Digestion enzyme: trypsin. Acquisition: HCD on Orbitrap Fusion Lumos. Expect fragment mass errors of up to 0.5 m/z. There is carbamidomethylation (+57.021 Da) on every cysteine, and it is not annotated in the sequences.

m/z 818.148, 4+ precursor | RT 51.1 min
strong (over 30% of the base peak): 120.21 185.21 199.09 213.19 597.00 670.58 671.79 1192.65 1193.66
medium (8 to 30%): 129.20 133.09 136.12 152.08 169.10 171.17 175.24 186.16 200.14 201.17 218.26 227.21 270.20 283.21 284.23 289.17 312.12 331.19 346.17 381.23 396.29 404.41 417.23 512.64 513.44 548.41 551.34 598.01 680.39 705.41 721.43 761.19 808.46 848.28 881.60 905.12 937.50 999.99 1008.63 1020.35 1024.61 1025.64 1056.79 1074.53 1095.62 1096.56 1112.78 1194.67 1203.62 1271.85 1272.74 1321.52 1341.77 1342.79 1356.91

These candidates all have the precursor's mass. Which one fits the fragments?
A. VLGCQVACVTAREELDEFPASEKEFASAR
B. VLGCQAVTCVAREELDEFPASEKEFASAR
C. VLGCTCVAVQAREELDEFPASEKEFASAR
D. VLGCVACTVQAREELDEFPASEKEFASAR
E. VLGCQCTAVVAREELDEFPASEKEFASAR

VLGCQAVTCVAREELDEFPASEKEFASAR, listed as B. Matched b and y ions by option: 20 for A, 22 for B, 16 for C, 16 for D and 19 for E.

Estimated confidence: secure
What each peak is:
immonium F 120.21
y1 175.24
a2 185.21
b2 213.19
b3 270.20
y4 404.41
y10^2 548.41
y5 551.34
y11^2 597.00
y12^2 670.58
y6 680.39
y20^3 761.19
y7 808.46
y8 937.50
y9 1024.61
y9 isotope 1025.64
y10 1095.62
y10 isotope 1096.56
y11 1192.65
y11 isotope 1193.66
y22^2 1271.85
y23^2 1321.52
y24^2 1356.91